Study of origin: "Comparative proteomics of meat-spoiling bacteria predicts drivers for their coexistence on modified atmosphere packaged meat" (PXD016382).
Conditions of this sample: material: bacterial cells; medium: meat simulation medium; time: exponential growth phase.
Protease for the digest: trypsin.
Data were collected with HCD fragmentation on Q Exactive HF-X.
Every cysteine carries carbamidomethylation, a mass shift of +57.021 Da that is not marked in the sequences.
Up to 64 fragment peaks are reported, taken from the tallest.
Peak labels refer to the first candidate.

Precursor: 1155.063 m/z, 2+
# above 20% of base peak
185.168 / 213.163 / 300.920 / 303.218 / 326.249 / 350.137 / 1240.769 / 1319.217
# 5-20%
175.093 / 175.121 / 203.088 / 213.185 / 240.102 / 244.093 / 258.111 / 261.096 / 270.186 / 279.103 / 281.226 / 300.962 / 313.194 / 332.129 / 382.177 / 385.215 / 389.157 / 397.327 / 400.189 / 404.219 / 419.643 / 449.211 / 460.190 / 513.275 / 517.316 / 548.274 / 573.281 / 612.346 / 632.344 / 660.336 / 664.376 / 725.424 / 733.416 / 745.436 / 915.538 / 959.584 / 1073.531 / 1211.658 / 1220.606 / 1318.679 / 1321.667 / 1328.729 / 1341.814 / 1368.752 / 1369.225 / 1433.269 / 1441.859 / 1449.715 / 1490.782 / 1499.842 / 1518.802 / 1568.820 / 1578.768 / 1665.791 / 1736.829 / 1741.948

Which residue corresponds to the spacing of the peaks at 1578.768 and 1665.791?
Spacing 87.023 -> serine (S), residue mass 87.032.

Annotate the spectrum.
  404.219 y4
  664.376 y6
  1073.531 y9
  1220.606 y10
  1321.667 y11
  1449.715 y13
  1578.768 y14
  1665.791 y15
  1736.829 y16
  203.088 b2
  332.129 b3
  460.190 b4
  573.281 b5
  175.093 a2

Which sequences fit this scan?
* AMEQLASEGATFDFFFIDAAK (confidence 0.99)
Likely also present: VILVGDGAVGSAYAFSLVNQGIGNELGIIDVDKR/3 at m/z 1153.97, with y1 175.121, b2 213.163, y2 303.218, b3 326.249, y4 517.316, y5 632.344, b8 725.424, y8 915.538, y12 1328.729